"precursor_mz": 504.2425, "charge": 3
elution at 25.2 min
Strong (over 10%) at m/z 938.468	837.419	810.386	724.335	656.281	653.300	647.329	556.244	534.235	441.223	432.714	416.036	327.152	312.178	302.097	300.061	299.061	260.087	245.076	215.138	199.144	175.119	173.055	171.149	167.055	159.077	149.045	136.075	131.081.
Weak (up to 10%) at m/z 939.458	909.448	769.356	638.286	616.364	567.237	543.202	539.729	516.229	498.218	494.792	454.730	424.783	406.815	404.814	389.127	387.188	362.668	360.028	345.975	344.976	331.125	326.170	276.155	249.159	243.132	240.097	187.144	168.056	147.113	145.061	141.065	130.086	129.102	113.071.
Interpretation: ASGDELTIAPDEHR
Match confidence: confident, 99%
Competing matches: -
PTMs: none; Matched intensity: 51%; Bond coverage: 10 of 13; From protein: E3 ubiquitin-protein ligase (wwp2.L, A0A8J0V0B7); Location: 43-56; Organism: Xenopus laevis; Neutral mass: 1509.706 Da
Fragment ions:
m/z 131.081: a2
m/z 141.065: b2-H2O
m/z 145.061: internal SG
m/z 159.077: b2
m/z 173.055: internal GD
m/z 175.119: y1
m/z 187.144: internal LT-CO
m/z 215.138: internal LT
m/z 243.132: internal EL
m/z 245.076: internal DE
m/z 260.087: internal SGD
m/z 302.097: internal GDE
m/z 312.178: y2
m/z 327.152: y5++
m/z 331.125: b4
m/z 362.668: y6++
m/z 389.127: internal SGDE
m/z 441.223: y3
m/z 556.244: y4
m/z 653.300: y5
m/z 656.281: b7-H2O
m/z 724.335: y6
m/z 837.419: y7
m/z 938.468: y8

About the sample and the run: Taxon: Xenopus laevis. The protein sample was treated with trypsin for digestion. Spectrometer: Q Exactive Plus.